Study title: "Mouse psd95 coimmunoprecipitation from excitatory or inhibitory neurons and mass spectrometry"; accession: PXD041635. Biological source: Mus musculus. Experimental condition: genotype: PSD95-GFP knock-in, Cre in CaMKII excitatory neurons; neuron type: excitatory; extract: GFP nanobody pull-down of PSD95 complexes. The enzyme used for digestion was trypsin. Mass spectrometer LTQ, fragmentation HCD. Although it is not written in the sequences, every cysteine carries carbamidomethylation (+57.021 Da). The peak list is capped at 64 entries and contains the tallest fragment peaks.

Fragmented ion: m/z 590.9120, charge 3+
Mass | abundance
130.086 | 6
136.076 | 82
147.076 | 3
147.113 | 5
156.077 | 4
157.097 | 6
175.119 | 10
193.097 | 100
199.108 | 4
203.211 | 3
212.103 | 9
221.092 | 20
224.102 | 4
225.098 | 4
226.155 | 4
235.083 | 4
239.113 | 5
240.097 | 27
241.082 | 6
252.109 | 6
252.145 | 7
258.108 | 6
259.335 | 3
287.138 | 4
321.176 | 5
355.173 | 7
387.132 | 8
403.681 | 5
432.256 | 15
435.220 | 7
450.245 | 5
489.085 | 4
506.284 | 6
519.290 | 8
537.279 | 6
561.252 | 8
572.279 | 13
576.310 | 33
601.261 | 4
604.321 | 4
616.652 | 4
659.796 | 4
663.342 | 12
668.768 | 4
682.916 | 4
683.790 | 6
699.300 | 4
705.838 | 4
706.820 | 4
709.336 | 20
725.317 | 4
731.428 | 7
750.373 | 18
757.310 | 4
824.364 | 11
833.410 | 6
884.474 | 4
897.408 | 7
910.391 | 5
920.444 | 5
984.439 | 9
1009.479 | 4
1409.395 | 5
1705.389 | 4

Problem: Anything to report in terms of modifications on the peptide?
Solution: Yes, the following: oxidation on M3 and oxidation on M8.

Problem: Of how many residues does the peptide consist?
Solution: Length: 16 residues.

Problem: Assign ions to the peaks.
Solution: [(576.310, "y6+"), (240.097, "b2-H2O+"), (750.373, "y8+"), (432.256, "y4+"), (663.342, "y7+"), (175.119, "y1+"), (984.439, "y10+"), (519.290, "y5+"), (387.132, "b3-H2O+"), (561.252, "y11++"), (897.408, "y9+"), (833.410, "y9-CH4SO+"), (683.790, "y13++"), (258.108, "b2+"), (241.082, "b2-NH3+"), (920.444, "y10-CH4SO+"), (725.317, "y14-CH4SO++"), (757.310, "y14++")]

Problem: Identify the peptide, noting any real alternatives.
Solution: EQM[Oxidation]MNHSM[Oxidation]SSGSGSLR (high, 98%)

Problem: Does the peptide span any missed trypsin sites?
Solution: There are none.

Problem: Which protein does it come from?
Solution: Disks large homolog 2 (Dlg2, Q91XM9), residues 517 to 532.

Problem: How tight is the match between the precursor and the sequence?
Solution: The calculated m/z is 590.9116, so the error is +0.6 ppm.

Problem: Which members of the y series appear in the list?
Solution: y1, y4, y5, y6, y7, y8, y9, y10, y11, y13 and y14.